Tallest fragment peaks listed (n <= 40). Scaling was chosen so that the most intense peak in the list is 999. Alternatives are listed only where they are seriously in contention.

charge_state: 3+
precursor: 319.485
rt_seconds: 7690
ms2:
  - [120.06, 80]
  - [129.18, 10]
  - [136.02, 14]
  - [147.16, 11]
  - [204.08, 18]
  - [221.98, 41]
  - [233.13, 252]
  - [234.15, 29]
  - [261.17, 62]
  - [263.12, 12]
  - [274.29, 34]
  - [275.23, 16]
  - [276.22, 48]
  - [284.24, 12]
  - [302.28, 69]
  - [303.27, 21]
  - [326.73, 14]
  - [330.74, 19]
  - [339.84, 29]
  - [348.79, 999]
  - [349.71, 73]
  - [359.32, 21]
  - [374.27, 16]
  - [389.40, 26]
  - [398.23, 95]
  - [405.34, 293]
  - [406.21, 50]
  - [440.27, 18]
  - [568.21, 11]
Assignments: 339.84 y5++ | 405.34 y6++ | 120.06 a1
Top hit: M(+15.99)MRDLM(+15.99)K
Conf.: 0.75
Could also be: MM(+15.99)RDLM(+15.99)K (prob. 0.20)
The doubt is over which residue is modified.
Protein's organism: Homo sapiens; Precursor neutral mass: 955.433 Da

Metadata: This sample is of Homo sapiens origin. Sample conditions: strain: RPE-1; material: cell lysate; extract: GFP nanotrap immunoprecipitation; silac channels: GFP (light), GFP-SNX3 (medium), GFP-SNX12 (heavy). Enzymatic digestion was performed using trypsin. Mass spectrometer LTQ Orbitrap Velos, fragmentation CID. The fragment scans are low resolution (about ±0.5 m/z).